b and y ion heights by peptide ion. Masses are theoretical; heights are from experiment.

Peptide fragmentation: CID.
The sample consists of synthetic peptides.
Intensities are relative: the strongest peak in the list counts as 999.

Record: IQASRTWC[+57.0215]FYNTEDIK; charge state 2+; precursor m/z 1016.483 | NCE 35
375.224/50 "y3",
504.266/20 "y4",
556.320/50 "b5",
605.314/60 "y5",
657.368/50 "b6",
714.330/20 "b11²⁺",
719.357/90 "y6",
764.854/50 "b12²⁺",
816.877/20 "y12²⁺",
829.375/10 "b13²⁺",
843.447/160 "b7",
860.393/50 "y13²⁺",
882.420/100 "y7",
886.888/130 "b14²⁺",
895.912/80 "y14²⁺",
943.431/210 "b15²⁺",
959.941/40 "y15²⁺",
1003.478/130 "b8",
1029.489/50 "y8",
1150.546/290 "b9",
1189.519/90 "y9",
1313.609/360 "b10",
1375.599/50 "y10",
1427.652/170 "b11",
1476.646/50 "y11",
1528.700/70 "b12",
1657.743/170 "b13",
1772.770/999 "b14",
1790.817/30 "y14",
1885.854/140 "b15"

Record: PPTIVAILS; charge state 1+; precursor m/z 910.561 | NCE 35
296.160/10 "b3",
409.245/120 "b4",
508.313/200 "b5",
579.350/320 "b6",
692.434/989 "b7",
716.455/30 "y7",
805.518/999 "b8",
813.508/30 "y8"

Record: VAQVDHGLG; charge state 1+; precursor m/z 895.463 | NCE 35
299.171/10 "b3",
383.204/150 "y4",
398.240/10 "b4",
498.231/100 "y5",
513.267/100 "b5",
597.299/90 "y6",
650.326/450 "b6",
707.347/380 "b7",
725.358/50 "y7",
796.395/30 "y8",
820.431/999 "b8"

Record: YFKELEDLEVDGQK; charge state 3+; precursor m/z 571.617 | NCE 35
273.648/50 "y5²⁺",
284.642/30 "b4²⁺",
311.139/130 "b2",
332.193/150 "y3",
338.169/50 "y6²⁺",
341.184/10 "b5²⁺",
394.711/160 "y7²⁺",
405.705/120 "b6²⁺",
439.234/50 "b3",
447.220/450 "y4",
452.225/110 "y8²⁺",
463.219/250 "b7²⁺",
516.746/30 "y9²⁺",
519.761/420 "b8²⁺",
546.288/999 "y5",
584.282/380 "b9²⁺",
633.816/200 "b10²⁺",
637.809/20 "y11²⁺",
675.331/919 "y6",
681.361/90 "b5",
691.330/220 "b11²⁺",
701.857/559 "y12²⁺",
719.840/30 "b12²⁺",
775.391/90 "y13²⁺",
783.870/180 "b13²⁺",
788.415/90 "y7",
810.403/220 "b6",
903.442/130 "y8",
925.430/300 "b7",
1038.514/130 "b8",
1167.557/70 "b9"

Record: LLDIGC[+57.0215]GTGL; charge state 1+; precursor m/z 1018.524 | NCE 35
290.171/10 "y3",
342.202/30 "b3",
347.193/20 "y4",
455.286/50 "b4",
507.223/320 "y5",
512.308/50 "b5",
564.245/879 "y6",
672.339/390 "b6",
677.329/599 "y7",
729.360/220 "b7",
792.356/500 "y8",
830.408/999 "b8",
887.429/529 "b9",
905.440/110 "y9"

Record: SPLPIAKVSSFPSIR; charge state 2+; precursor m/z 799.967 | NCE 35
298.176/40 "b3",
395.229/30 "b4",
472.288/110 "y4",
508.313/30 "b5",
546.314/50 "y10²⁺",
579.350/60 "b6",
602.856/20 "y11²⁺",
619.356/60 "y5",
651.382/999 "y12²⁺",
706.388/110 "y6",
707.445/240 "b7",
712.911/10 "b14²⁺",
756.451/70 "y14²⁺",
793.420/310 "y7",
806.513/20 "b8",
892.489/320 "y8",
893.545/140 "b9",
980.578/20 "b10",
1020.584/200 "y9",
1091.621/180 "y10",
1127.646/70 "b11",
1204.705/30 "y11",
1301.758/240 "y12",
1414.842/30 "y13",
1424.815/20 "b14"

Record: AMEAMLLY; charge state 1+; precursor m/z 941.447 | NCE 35
332.127/20 "b3",
403.165/20 "b4",
534.205/60 "b5",
647.289/430 "b6",
760.373/999 "b7"

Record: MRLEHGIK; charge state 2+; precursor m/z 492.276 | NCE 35
147.113/91 "y1",
227.642/10 "y4²⁺",
260.197/50 "y2",
288.149/71 "b2",
317.218/182 "y3",
334.171/91 "b5²⁺",
348.706/81 "y6²⁺",
362.682/868 "b6²⁺",
401.233/50 "b3",
419.224/535 "b7²⁺",
426.756/61 "y7²⁺",
454.277/424 "y4",
530.276/484 "b4",
583.320/30 "y5",
667.334/363 "b5",
696.404/161 "y6",
724.356/353 "b6",
837.440/999 "b7"

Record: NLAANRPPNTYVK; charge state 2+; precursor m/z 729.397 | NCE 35
228.134/200 "b2",
246.181/110 "y2",
299.171/220 "b3",
370.208/60 "b4",
409.245/110 "y3",
417.733/20 "b8²⁺",
474.754/20 "b9²⁺",
484.251/60 "b5",
510.292/100 "y4",
525.278/200 "b10²⁺",
544.796/110 "y9²⁺",
580.315/210 "y10²⁺",
606.810/400 "b11²⁺",
615.833/689 "y11²⁺",
624.335/60 "y5",
640.353/929 "b6",
656.344/340 "b12²⁺",
672.375/320 "y12²⁺",
721.388/360 "y6",
737.405/20 "b7",
818.441/999 "y7",
948.501/200 "b9",
974.542/180 "y8",
1049.549/290 "b10",
1088.585/340 "y9",
1159.622/460 "y10",
1212.612/689 "b11",
1230.659/480 "y11",
1311.680/759 "b12"

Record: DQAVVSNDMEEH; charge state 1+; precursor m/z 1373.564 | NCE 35
414.162/30 "y3",
513.267/20 "b5",
545.202/222 "y4",
660.229/182 "y5",
774.272/212 "y6",
829.369/121 "b8",
861.304/999 "y7",
960.373/636 "y8",
1059.441/282 "y9",
1089.452/141 "b10",
1130.478/293 "y10",
1218.494/242 "b11",
1258.537/484 "y11"

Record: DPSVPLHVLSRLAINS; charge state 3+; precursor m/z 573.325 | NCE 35
213.087/124 "b2",
220.093/82 "y2",
300.119/82 "b3",
333.177/82 "y3",
337.203/21 "y6²⁺",
373.695/103 "b7²⁺",
380.719/21 "y7²⁺",
399.187/113 "b4",
404.214/41 "y4",
423.229/82 "b8²⁺",
437.261/21 "y8²⁺",
479.771/134 "b9²⁺",
496.240/10 "b5",
517.298/700 "y5",
523.287/113 "b10²⁺",
555.325/927 "y10²⁺",
601.338/51 "b11²⁺",
609.324/82 "b6",
611.867/72 "y11²⁺",
657.880/103 "b12²⁺",
660.393/865 "y12²⁺",
673.399/124 "y6",
693.399/679 "b13²⁺",
709.928/206 "y13²⁺",
746.383/185 "b7",
749.941/608 "b14²⁺",
753.444/999 "y14²⁺",
760.431/134 "y7",
801.970/41 "y15²⁺",
806.962/505 "b15²⁺",
845.452/21 "b8",
873.515/124 "y8",
972.584/62 "y9"

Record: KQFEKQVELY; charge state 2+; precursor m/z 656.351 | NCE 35
257.161/40 "b2",
295.165/120 "y2",
395.216/20 "b6²⁺",
404.229/70 "b3",
424.208/20 "y3",
444.751/70 "b7²⁺",
509.272/150 "b8²⁺",
523.276/10 "y4",
533.272/150 "b4",
565.814/999 "b9²⁺",
592.303/30 "y9²⁺",
661.367/30 "b5",
779.430/80 "y6",
789.425/60 "b6",
888.494/160 "b7",
908.472/40 "y7",
1017.536/190 "b8",
1055.541/160 "y8",
1130.620/20 "b9",
1183.599/130 "y9"